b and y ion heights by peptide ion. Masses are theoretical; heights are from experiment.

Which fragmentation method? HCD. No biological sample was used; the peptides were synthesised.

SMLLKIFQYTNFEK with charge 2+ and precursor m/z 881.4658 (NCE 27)
147.113 13 y1
219.080 28 b2
276.155 12 y2
332.164 100 b3
417.251 9 b7++
423.224 10 y3
445.248 40 b4
537.267 14 y4
573.343 12 b5
638.314 19 y5
659.346 28 y10++
670.358 2 b11++
686.427 59 b6
715.888 32 y11++
743.892 5 b12++
772.430 26 y12++
801.378 27 y6
808.413 2 b13++
833.495 18 b7
837.950 2 y13++
929.436 26 y7
961.554 15 b8
1076.505 99 y8
1124.617 8 b9
1189.589 79 y9
1225.665 7 b10
1317.684 38 y10
1339.708 6 b11
1430.768 10 y11
1486.776 4 b12
1543.852 2 y12
1615.819 4 b13

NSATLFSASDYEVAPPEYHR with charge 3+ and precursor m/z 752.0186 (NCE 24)
175.119 4 y1
202.082 25 b2
273.119 16 b3
312.178 3 y2
351.172 1 y5++
374.167 12 b4
399.698 31 y6++
435.217 6 y7++
475.241 2 y3
484.751 1 y8++
487.251 4 b5
630.804 2 y10++
634.320 5 b6
701.337 10 y5
731.833 6 y12++
767.352 8 y13++
792.389 1 b8
798.389 100 y6
810.868 25 y14++
869.426 30 y7
884.402 43 y15++
940.944 20 y16++
968.495 12 y8
991.468 28 y17++
994.448 3 b10
1026.987 20 y18++
1070.503 2 y19++
1097.537 6 y9
1260.601 4 y10
1286.554 7 b12
1375.628 1 y11
1462.660 2 y12

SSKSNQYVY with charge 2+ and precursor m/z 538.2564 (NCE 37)
175.071 8 b2
182.081 100 y1
252.624 3 b5++
281.150 25 y2
303.166 8 b3
316.654 19 b6++
390.198 7 b4
504.241 19 b5
632.300 73 b6
795.363 27 b7
894.432 3 b8

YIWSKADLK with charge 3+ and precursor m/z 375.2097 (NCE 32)
147.113 67 y1
260.197 100 y2
277.155 4 b2
287.682 1 y5++
331.198 4 y6++
375.224 20 y3
424.237 9 y7++
446.261 32 y4
480.779 1 y8++
550.266 1 b4
574.356 15 y5
661.388 54 y6
847.467 13 y7